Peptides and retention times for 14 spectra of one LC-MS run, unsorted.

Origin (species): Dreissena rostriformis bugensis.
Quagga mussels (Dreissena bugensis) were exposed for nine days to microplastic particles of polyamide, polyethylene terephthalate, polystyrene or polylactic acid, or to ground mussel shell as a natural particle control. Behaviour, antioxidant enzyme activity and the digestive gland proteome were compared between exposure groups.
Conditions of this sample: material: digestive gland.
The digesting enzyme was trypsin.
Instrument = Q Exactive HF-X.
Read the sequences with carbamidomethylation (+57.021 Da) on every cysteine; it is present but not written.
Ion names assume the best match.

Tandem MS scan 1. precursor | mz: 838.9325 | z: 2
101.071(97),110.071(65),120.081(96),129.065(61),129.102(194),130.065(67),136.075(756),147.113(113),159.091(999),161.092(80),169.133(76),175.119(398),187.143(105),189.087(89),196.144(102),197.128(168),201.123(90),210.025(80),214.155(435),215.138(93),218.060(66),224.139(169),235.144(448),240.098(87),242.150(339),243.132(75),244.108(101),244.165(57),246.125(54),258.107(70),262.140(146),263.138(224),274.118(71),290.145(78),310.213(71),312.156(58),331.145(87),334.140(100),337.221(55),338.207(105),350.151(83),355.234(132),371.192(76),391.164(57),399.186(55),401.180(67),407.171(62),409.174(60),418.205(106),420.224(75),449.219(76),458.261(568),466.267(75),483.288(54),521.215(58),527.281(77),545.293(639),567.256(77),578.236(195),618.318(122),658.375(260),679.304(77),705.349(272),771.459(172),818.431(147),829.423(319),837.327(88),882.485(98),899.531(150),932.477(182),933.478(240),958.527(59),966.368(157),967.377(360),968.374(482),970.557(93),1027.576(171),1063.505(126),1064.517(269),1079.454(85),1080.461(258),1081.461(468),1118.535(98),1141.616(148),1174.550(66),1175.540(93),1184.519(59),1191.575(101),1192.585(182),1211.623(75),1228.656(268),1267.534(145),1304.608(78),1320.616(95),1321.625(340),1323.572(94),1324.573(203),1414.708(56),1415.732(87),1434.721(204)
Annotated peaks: 147.113 (y1 +K), 262.140 (y2 +D), 458.261 (y4 +PV), 545.293 (y5 +S), 658.375 (y6 +I), 771.459 (y7 +I), 899.531 (y8 +Q), 970.557 (y9 +A), 1027.576 (y10 +G), 1141.616 (y11 +N), 1228.656 (y12 +S), 263.138 (b2 +VY), 449.219 (b3 +W), 1415.732 (b13), 129.102 (y1-18), 527.281 (y5-18), 882.485 (y8-17), 1211.623 (y12-17), 235.144 (a2), 312.156 (PVD internal), 399.186 (SPVD internal), 101.071 (immonium Q), 136.075 (immonium Y), 159.091 (immonium W)
Proposed sequence: VYWSNGAQIISPVDK (high, 99%)
Another precursor seems to contribute: QLIEQMNLSSIQDR [z=2] - 175.119 (y1), 242.150 (b2), 290.145 (y2), 355.234 (b3), 418.205 (y3), 618.318 (y5), 705.349 (y6), 818.431 (y7), 932.477 (y8), 1191.575 (y10), 1320.616 (y11)
Elution time: 99.5 minutes

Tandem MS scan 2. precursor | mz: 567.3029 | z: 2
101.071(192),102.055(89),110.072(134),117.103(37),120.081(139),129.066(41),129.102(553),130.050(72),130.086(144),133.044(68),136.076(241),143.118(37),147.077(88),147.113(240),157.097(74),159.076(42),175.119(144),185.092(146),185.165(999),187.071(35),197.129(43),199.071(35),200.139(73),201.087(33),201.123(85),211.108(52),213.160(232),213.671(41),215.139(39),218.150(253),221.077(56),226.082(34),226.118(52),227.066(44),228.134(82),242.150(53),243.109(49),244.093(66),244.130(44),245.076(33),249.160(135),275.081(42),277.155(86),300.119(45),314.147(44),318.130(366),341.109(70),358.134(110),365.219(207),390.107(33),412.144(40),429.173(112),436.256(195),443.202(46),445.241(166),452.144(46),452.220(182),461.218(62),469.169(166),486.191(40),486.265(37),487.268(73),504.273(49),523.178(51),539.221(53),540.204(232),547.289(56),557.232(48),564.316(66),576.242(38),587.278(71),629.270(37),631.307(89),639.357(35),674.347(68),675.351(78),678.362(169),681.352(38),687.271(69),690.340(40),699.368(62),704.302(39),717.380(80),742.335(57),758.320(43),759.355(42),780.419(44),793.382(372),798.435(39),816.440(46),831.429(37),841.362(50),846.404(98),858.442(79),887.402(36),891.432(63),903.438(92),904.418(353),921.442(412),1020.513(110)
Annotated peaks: 147.113 (y1 +K), 218.150 (y2 +A), 365.219 (y3 +F), 436.256 (y4 +A), 564.316 (y5 +Q), 678.362 (y6 +N), 793.382 (y7 +D), 921.442 (y8 +Q), 1020.513 (y9 +V), 213.160 (b2 +IV), 129.102 (y1-18), 130.086 (y1-17), 200.139 (y2-18), 201.123 (y2-17), 547.289 (y5-17), 903.438 (y8-18), 904.418 (y8-17), 452.220 (y8-18(2+)), 185.165 (a2), 228.134 (VQ internal), 243.109 (NQ internal), 244.093 (QD internal), 314.147 (NQA internal), 358.134 (QDN internal), 429.173 (DNQA internal), 461.218 (NQAF internal), 486.191 (QDNQ internal), 101.071 (immonium Q), 120.081 (immonium F)
Proposed sequence: IVQDNQAFAK (high, 99%)
Elution time: 45.0 minutes

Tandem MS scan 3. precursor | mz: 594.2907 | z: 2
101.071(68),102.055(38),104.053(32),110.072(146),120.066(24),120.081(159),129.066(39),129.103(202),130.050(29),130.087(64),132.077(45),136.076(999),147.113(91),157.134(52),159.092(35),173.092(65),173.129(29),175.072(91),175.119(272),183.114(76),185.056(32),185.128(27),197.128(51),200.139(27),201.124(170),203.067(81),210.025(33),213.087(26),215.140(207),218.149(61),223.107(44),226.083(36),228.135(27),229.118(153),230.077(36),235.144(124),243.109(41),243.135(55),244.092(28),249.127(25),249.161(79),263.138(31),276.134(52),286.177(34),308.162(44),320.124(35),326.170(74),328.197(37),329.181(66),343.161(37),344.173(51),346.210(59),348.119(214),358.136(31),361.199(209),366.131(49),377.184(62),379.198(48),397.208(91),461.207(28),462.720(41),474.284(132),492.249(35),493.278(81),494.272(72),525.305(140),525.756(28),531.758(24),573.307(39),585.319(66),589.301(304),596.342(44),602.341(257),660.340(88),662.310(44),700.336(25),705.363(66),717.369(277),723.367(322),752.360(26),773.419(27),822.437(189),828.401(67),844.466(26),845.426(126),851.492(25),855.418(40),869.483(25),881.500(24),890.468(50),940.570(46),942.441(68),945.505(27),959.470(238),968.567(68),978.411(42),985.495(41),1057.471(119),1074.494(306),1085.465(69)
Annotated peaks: 175.119 (y1 +R), 361.199 (y2 +W), 474.284 (y3 +L), 602.341 (y4 +Q), 717.369 (y5 +D), 845.426 (y6 +Q), 959.470 (y7 +N), 1074.494 (y8 +D), 229.118 (b2 +ID), 343.161 (b3 +N), 344.173 (y2-17), 585.319 (y4-17), 700.336 (y5-17), 828.401 (y6-17), 942.441 (y7-17), 1057.471 (y8-17), 201.124 (a2), 358.136 (DNQ internal), 101.071 (immonium Q), 159.092 (immonium W)
Proposed sequence: IDNQDQLWR (high, 99%)
Elution time: 71.9 minutes

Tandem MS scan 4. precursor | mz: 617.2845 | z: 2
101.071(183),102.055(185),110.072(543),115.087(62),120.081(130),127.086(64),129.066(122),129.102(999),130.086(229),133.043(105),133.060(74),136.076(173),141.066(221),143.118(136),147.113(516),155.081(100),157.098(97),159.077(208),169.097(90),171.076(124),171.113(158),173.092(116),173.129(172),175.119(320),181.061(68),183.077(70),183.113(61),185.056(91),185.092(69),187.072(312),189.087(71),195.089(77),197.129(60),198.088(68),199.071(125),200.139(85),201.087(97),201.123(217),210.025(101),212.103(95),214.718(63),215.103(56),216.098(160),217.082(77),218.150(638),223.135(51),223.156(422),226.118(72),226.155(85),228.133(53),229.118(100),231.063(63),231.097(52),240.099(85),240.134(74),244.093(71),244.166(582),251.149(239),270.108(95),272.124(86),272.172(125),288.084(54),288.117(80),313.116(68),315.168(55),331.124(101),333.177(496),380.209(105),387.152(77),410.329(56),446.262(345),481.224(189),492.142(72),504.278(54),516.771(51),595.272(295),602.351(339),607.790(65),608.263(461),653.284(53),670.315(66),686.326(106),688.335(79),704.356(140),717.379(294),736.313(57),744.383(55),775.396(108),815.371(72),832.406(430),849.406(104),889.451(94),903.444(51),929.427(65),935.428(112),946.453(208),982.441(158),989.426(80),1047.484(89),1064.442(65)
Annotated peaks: 147.113 (y1 +K), 218.150 (y2 +A), 333.177 (y3 +D), 446.262 (y4 +I), 602.351 (y6 +GV), 717.379 (y7 +D), 832.406 (y8 +D), 946.453 (y9 +N), 187.072 (b2 +AD), 288.117 (b3 +T), 129.102 (y1-18), 130.086 (y1-17), 200.139 (y2-18), 201.123 (y2-17), 315.168 (y3-18), 815.371 (y8-17), 929.427 (y9-17), 270.108 (b3-18), 159.077 (a2), 272.124 (DGV internal), 288.084 (DDG internal), 313.116 (DTN-18 internal), 331.124 (DTN internal), 387.152 (DDGV internal)
Proposed sequence: ADTNDDGVIDAK (high, 99%)
Elution time: 43.9 minutes

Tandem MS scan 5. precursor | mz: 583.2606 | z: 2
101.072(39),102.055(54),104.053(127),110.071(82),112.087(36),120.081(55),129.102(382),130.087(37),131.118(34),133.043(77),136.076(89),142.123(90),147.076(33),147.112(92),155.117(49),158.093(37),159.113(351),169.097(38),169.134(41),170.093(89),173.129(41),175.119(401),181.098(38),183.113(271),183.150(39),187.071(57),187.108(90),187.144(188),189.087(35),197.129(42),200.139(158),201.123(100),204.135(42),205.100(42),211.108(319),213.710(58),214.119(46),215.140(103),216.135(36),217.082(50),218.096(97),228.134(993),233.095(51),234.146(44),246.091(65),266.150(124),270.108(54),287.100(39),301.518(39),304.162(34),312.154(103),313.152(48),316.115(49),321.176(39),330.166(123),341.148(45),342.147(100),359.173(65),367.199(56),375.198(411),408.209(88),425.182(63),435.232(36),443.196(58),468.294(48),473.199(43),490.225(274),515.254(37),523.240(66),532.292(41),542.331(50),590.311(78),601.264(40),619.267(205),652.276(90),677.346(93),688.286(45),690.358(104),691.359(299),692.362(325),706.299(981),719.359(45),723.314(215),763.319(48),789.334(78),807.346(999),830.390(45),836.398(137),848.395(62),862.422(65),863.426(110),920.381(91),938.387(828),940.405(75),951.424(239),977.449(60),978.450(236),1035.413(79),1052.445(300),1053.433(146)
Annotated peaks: 175.119 (y1 +R), 304.162 (y2 +E), 375.198 (y3 +A), 490.225 (y4 +D), 619.267 (y5 +E), 706.299 (y6 +S), 807.346 (y7 +T), 938.387 (y8 +M), 228.134 (b2 +LN), 359.173 (b3 +M), 158.093 (y1-17), 473.199 (y4-17), 688.286 (y6-18), 789.334 (y7-18), 920.381 (y8-18), 1035.413 (y9-17), 211.108 (b2-17), 342.147 (b3-17), 443.196 (b4-17), 200.139 (a2), 187.071 (DA internal), 189.087 (TS internal), 205.100 (MT-28 internal), 217.082 (SE internal), 218.096 (NM-28 internal), 233.095 (MT internal), 246.091 (NM internal), 316.115 (EDA internal), 102.055 (immonium E), 104.053 (immonium M), 112.087 (immonium R-17)
Proposed sequence: LNMTSEDAER (high, 99%)
Elution time: 44.2 minutes

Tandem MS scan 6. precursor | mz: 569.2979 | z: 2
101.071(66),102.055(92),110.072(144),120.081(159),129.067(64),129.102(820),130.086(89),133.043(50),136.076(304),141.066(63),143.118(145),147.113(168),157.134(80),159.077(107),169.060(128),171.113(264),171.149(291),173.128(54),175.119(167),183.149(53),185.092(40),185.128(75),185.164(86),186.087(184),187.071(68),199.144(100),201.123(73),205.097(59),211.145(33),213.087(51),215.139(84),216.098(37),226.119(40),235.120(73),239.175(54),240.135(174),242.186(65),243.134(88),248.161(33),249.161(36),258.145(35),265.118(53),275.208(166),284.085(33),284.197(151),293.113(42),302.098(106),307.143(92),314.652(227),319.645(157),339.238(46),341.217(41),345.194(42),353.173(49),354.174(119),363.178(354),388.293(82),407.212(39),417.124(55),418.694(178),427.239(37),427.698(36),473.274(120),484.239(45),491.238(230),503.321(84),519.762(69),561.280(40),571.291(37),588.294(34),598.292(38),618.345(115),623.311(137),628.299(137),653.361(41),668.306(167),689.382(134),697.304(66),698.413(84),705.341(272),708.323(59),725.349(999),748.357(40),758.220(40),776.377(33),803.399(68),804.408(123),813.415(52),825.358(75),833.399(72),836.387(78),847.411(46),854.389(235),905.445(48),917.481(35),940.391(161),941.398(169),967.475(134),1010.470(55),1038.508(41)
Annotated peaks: 175.119 (y1 +R), 491.238 (y4 +GVC), 628.299 (y5 +H), 314.652 (y5(2+)), 725.349 (y6 +P), 363.178 (y6(2+)), 854.389 (y7 +E), 427.698 (y7(2+)), 967.475 (y8 +I), 484.239 (y8(2+)), 1038.508 (y9 +A), 519.762 (y9(2+)), 171.113 (b2 +VA), 284.197 (b3 +I), 708.323 (y6-17), 836.387 (y7-18), 418.694 (y7-18(2+)), 143.118 (a2), 102.055 (immonium E), 110.072 (immonium H), 133.043 (immonium C(cam))
Proposed sequence: VAIEPHGVCR (high, 99%)
Elution time: 40.6 minutes

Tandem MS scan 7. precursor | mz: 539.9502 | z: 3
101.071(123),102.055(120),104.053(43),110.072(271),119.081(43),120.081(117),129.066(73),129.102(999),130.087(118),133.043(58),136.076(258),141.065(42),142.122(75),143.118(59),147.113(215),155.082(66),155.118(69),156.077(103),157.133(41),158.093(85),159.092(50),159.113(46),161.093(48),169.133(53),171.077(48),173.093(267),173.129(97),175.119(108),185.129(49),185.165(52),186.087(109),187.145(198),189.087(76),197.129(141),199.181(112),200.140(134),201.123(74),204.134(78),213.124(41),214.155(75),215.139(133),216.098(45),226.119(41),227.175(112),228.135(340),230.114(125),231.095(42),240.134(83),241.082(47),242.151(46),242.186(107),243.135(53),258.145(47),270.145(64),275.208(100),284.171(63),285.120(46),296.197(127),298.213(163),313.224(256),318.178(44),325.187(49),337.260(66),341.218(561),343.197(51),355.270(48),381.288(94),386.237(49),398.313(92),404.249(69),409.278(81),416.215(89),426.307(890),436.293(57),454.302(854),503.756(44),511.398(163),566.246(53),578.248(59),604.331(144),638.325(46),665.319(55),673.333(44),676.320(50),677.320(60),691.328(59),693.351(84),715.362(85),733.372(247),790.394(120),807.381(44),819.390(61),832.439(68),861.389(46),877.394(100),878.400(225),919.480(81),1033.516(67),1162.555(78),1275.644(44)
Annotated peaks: 147.113 (y1 +K), 275.208 (y2 +K), 404.249 (y3 +E), 604.331 (y5 +AE), 733.372 (y6 +E), 832.439 (y7 +V), 919.480 (y8 +S), 1033.516 (y9 +N), 1162.555 (y10 +E), 1275.644 (y11 +L), 638.325 (y11(2+)), 215.139 (b2 +LT), 343.197 (b3 +Q), 129.102 (y1-18), 130.087 (y1-17), 386.237 (y3-18), 258.145 (y4-18(2+)), 715.362 (y6-18), 693.351 (y12-18(2+)), 197.129 (b2-18), 325.187 (b3-18), 187.145 (a2), 101.071 (immonium Q), 102.055 (immonium E)
Proposed sequence: LTQLENSVEAEEKK (high, 99%)
Elution time: 54.5 minutes

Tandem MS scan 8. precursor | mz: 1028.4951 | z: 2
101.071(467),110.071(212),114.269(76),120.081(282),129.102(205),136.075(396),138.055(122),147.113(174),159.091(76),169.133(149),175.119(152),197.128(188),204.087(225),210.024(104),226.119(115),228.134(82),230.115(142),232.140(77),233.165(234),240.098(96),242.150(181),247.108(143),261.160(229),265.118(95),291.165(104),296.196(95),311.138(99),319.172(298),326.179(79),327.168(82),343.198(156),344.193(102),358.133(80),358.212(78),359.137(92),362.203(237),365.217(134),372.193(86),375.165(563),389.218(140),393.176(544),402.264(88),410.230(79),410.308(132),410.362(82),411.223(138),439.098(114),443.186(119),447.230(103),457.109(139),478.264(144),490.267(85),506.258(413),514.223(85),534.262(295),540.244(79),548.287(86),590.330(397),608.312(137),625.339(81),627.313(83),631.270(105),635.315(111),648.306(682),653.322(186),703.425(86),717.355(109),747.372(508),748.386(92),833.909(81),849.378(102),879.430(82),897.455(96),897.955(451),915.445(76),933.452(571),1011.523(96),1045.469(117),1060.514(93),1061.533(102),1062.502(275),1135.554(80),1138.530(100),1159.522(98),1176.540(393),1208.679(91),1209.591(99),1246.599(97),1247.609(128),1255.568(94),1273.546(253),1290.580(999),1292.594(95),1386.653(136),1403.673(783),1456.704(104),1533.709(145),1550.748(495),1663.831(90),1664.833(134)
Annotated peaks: 175.119 (y1 +R), 232.140 (y2 +G), 319.172 (y3 +S), 447.230 (y4 +Q), 534.262 (y5 +S), 648.306 (y6 +N), 747.372 (y7 +V), 933.452 (y8 +W), 1062.502 (y9 +E), 1176.540 (y10 +N), 1290.580 (y11 +N), 1403.673 (y12 +I), 1663.831 (y14 +LF), 265.118 (b2 +YT), 393.176 (b3 +Q), 506.258 (b4 +L), 653.322 (b5 +F), 915.445 (y8-18), 1045.469 (y9-17), 1273.546 (y11-17), 1533.709 (y13-17), 247.108 (b2-18), 375.165 (b3-18), 635.315 (b5-18), 1292.594 (b10-17), 478.264 (a4), 228.134 (IN internal), 230.115 (TQ internal), 233.165 (LF-28 internal), 242.150 (QL internal), 261.160 (LF internal), 343.198 (TQL internal), 358.133 (NNE internal), 389.218 (QLF internal), 490.267 (TQLF internal), 101.071 (immonium Q), 120.081 (immonium F), 136.075 (immonium Y), 159.091 (immonium W), 1664.833 (y14 isotope)
Proposed sequence: YTQLFINNEWVNSQSGR (high, 99%)
Elution time: 110.2 minutes

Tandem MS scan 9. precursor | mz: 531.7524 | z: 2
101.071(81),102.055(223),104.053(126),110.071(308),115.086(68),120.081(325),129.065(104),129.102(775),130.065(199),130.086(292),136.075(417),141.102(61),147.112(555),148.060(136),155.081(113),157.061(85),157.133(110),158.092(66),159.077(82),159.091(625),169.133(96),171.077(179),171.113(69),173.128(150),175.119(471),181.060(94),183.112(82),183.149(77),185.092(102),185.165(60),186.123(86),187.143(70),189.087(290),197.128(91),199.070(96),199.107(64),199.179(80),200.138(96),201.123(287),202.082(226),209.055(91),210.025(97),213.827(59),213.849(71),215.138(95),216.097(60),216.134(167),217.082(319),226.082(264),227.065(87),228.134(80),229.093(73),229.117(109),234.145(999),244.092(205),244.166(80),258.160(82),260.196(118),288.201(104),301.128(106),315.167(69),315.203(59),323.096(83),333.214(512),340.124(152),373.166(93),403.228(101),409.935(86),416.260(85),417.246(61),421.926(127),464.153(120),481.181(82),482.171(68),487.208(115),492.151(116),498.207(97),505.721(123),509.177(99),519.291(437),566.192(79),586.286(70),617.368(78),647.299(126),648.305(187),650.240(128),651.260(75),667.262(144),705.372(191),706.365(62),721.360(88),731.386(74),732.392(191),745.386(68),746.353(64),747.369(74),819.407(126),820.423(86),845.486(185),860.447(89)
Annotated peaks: 147.112 (y1 +K), 234.145 (y2 +S), 333.214 (y3 +V), 519.291 (y4 +W), 705.372 (y5 +W), 819.407 (y6 +N), 244.092 (b2 +EN), 129.102 (y1-18), 130.086 (y1-17), 216.134 (y2-18), 315.203 (y3-18), 226.082 (b2-18), 227.065 (b2-17), 340.124 (b3-18), 102.055 (a1), 216.097 (a2), 487.208 (NWW internal), 159.091 (immonium W)
Proposed sequence: ENNWWVSK (high, 99%)
Elution time: 77.4 minutes

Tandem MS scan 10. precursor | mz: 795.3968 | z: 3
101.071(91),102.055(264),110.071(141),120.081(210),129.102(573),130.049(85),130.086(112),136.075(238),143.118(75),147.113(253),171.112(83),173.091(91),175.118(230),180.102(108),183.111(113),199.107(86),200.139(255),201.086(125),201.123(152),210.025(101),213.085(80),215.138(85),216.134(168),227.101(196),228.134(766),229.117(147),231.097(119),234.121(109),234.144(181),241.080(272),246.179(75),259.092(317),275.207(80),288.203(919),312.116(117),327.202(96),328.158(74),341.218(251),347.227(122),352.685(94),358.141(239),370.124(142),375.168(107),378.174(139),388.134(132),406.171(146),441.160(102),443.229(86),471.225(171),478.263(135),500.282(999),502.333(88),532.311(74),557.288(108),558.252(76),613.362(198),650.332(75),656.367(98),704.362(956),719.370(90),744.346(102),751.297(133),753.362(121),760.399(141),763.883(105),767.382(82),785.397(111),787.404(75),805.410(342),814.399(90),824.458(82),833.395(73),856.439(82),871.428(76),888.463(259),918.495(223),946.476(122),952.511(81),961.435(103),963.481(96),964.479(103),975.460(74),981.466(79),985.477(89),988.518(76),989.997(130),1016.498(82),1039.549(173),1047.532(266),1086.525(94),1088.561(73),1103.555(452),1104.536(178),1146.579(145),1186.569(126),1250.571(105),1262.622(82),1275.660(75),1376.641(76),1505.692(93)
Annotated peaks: 147.113 (y1 +K), 234.144 (y2 +S), 347.227 (y3 +I), 478.263 (y4 +M), 704.362 (y6 +PE), 352.685 (y6(2+)), 805.410 (y7 +T), 918.495 (y8 +L), 1047.532 (y9 +E), 1275.660 (y11 +EV), 946.476 (y17(2+)), 989.997 (y18(2+) +S), 406.171 (b4), 981.466 (b10), 129.102 (y1-18), 130.086 (y1-17), 216.134 (y2-18), 787.404 (y7-18), 378.174 (a4), 358.141 (PEM internal), 471.225 (PEMI internal), 101.071 (immonium Q), 102.055 (immonium E), 120.081 (immonium F)
Proposed sequence: GSNFSSSVSKQEVELTPEMISK (high, 99%)
Elution time: 88.9 minutes

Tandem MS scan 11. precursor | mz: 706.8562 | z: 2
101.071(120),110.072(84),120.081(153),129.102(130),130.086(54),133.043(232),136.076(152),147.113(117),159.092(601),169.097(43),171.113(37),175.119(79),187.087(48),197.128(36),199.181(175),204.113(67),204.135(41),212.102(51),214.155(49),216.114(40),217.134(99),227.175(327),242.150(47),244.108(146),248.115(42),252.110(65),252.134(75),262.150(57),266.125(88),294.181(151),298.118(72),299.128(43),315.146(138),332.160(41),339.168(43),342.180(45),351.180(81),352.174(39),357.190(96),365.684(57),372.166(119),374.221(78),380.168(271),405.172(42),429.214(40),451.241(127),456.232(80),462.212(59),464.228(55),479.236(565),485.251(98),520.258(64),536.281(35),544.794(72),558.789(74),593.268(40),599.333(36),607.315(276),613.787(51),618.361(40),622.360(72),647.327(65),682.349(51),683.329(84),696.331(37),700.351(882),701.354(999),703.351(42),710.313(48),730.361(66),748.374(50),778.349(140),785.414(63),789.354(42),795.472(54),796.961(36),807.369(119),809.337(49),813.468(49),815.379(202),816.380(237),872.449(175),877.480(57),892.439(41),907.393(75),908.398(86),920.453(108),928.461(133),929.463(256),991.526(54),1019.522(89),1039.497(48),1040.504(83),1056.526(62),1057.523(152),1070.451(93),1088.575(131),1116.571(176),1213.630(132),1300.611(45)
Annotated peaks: 175.119 (y1 +R), 262.150 (y2 +S), 456.232 (y4 +GH), 700.351 (y6 +PF), 815.379 (y7 +D), 928.461 (y8 +I), 1056.526 (y9 +Q), 171.113 (b2 +IG), 357.190 (b3 +W), 485.251 (b4 +Q), 682.349 (y6-18), 683.329 (y6-17), 1039.497 (y9-17), 696.331 (b6-17), 372.166 (GWQ internal), 101.071 (immonium Q), 110.072 (immonium H), 120.081 (immonium F), 159.092 (immonium W)
Proposed sequence: IGWQIDPFGHSR (high, 99%)
Elution time: 100.2 minutes

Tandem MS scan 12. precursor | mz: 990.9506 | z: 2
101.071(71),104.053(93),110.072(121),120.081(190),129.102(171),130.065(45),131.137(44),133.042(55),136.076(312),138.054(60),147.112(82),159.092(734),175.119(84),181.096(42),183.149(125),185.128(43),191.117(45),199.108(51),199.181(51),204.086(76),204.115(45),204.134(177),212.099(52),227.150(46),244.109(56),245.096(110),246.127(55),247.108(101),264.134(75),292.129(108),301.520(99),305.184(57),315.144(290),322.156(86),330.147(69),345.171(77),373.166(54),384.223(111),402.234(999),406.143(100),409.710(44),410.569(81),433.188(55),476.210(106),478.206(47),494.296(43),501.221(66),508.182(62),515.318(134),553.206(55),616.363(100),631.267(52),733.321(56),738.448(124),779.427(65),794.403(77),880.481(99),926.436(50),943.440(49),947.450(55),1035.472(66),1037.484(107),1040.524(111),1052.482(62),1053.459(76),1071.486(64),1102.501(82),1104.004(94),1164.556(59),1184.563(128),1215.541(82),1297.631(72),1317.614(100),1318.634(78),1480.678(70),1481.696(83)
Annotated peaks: 147.112 (y1 +K), 204.134 (y2 +G), 305.184 (y3 +T), 402.234 (y4 +P), 515.318 (y5 +L), 616.363 (y6 +T), 779.427 (y7 +Y), 880.481 (y8 +T), 1317.614 (y11 +NYC), 1480.678 (y12 +Y), 315.144 (b3 +AGW), 501.221 (b4 +W), 129.102 (y1-18), 384.223 (y4-18), 101.071 (a2), 181.096 (PT-18 internal), 199.108 (PT internal), 244.109 (GW internal), 345.171 (WW-28 internal), 373.166 (WW internal), 133.042 (immonium C(cam)), 136.076 (immonium Y), 159.092 (immonium W)
Proposed sequence: AGWWYNYCTYTLPTGK (high, 99%)
Elution time: 130.0 minutes

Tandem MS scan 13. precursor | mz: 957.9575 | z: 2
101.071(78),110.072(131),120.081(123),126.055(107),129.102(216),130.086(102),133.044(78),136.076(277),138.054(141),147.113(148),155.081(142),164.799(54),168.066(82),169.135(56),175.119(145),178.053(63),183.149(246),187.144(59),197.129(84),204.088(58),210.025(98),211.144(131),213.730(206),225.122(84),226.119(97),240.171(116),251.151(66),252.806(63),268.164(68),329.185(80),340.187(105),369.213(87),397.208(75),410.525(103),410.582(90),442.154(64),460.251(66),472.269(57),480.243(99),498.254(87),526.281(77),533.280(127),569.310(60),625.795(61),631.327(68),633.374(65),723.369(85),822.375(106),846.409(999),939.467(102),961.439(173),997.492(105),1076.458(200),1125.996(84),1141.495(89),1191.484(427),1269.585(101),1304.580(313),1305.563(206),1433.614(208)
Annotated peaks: 175.119 (y1 +R), 533.280 (y5), 846.409 (y8 +PSE), 961.439 (y9 +D), 1076.458 (y10 +D), 1191.484 (y11 +D), 1304.580 (y12 +L), 1433.614 (y13 +E), 822.375 (y15(2+) +PI), 369.213 (b4), 197.129 (b2-18), 187.144 (a2), 268.164 (GPI internal), 340.187 (PIE internal), 397.208 (GPIE internal), 120.081 (immonium F)
Proposed sequence: ITGPIELDDDPSEGFGPR (high, 99%)
Elution time: 109.8 minutes

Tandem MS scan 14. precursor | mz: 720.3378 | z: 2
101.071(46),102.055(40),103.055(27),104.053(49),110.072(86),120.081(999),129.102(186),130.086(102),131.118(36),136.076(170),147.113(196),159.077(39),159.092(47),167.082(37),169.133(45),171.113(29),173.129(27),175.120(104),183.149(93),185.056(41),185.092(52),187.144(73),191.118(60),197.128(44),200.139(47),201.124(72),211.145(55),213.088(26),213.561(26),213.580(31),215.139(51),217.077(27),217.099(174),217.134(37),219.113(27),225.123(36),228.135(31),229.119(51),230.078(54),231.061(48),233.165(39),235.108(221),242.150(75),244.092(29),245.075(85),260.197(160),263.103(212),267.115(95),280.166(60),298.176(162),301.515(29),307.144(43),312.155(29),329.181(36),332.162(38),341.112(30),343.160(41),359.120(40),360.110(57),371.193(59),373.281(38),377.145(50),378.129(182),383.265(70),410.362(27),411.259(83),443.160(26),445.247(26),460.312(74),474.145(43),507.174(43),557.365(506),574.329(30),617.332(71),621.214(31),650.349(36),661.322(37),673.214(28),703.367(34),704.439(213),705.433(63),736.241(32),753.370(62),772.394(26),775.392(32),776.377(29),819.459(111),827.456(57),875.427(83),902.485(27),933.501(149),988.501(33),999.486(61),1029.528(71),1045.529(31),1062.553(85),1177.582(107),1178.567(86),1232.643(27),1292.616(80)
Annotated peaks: 147.113 (y1 +K), 260.197 (y2 +I), 373.281 (y3 +L), 460.312 (y4 +S), 557.365 (y5 +P), 704.439 (y6 +F), 819.459 (y7 +D), 933.501 (y8 +N), 1062.553 (y9 +E), 1177.582 (y10 +D), 1292.616 (y11 +D), 263.103 (b2 +FD), 378.129 (b3 +D), 507.174 (b4 +E), 621.214 (b5 +N), 736.241 (b6 +D), 129.102 (y1-18), 130.086 (y1-17), 1045.529 (y9-17), 235.108 (a2), 167.082 (PS-18 internal), 173.129 (SL-28 internal), 185.092 (PS internal), 201.124 (SL internal), 230.078 (ND internal), 231.061 (DD internal), 244.092 (EN internal), 245.075 (DE internal), 280.166 (PSL-18 internal), 298.176 (PSL internal), 332.162 (FPS internal), 341.112 (DEN-18 internal), 359.120 (DEN internal), 377.145 (NDF internal), 411.259 (PSLI internal), 445.247 (FPSL internal), 474.145 (DDEN internal), 102.055 (immonium E), 120.081 (immonium F)
Proposed sequence: FDDENDFPSLIK (high, 99%)
Elution time: 110.7 minutes